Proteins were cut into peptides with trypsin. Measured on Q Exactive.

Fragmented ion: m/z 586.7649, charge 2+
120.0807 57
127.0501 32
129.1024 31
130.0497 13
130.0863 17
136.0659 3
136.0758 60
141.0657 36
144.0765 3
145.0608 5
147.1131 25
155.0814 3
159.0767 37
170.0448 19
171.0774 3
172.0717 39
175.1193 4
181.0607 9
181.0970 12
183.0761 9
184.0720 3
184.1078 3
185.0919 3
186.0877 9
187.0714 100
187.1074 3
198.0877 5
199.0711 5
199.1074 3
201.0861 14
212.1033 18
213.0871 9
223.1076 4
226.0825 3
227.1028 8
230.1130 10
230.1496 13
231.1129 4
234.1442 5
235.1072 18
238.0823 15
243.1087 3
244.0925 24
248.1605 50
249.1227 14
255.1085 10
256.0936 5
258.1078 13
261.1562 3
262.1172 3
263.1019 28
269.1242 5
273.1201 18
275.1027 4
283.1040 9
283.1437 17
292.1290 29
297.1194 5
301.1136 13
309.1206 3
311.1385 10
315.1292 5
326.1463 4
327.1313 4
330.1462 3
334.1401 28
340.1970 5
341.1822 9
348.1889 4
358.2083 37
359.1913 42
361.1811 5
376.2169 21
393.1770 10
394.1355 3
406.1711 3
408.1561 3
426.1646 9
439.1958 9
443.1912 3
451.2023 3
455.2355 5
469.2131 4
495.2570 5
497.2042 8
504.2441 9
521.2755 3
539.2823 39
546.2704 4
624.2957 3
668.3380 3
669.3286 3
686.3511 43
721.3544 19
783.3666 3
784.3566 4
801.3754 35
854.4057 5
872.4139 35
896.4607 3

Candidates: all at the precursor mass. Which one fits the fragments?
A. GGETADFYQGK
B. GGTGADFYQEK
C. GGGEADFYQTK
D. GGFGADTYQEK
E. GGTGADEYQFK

The answer is C.

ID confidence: 99%
What each peak is:
* 147.1131 = y1
* 248.1605 = y2
* 376.2169 = y3
* 539.2823 = y4
* 686.3511 = y5
* 801.3754 = y6
* 872.4139 = y7
* 172.0717 = b3
* 301.1136 = b4
* 129.1024 = y1-18
* 130.0863 = y1-17
* 230.1496 = y2-18
* 358.2083 = y3-18
* 359.1913 = y3-17
* 521.2755 = y4-18
* 668.3380 = y5-18
* 669.3286 = y5-17
* 783.3666 = y6-18
* 784.3566 = y6-17
* 854.4057 = y7-18
* 283.1040 = b4-18
* 144.0765 = a3
* 273.1201 = a4
* 159.0767 = internal-GE-28
* 183.0761 = internal-EA-18
* 187.0714 = internal-GE
* 201.0861 = internal-EA
* 212.1033 = internal-QT-18
* 226.0825 = internal-GGE-18
* 230.1130 = internal-QT
* 235.1072 = internal-DF-28
* 244.0925 = internal-GGE
* 258.1078 = internal-GEA
* 263.1019 = internal-DF
* 283.1437 = internal-FY-28
* 292.1290 = internal-YQ
* 311.1385 = internal-FY
* 315.1292 = internal-GGEA
* 334.1401 = internal-ADF
* 393.1770 = internal-YQT
* 426.1646 = internal-DFY
* 439.1958 = internal-FYQ
* 497.2042 = internal-ADFY
* 120.0807 = immonium F
* 136.0758 = immonium Y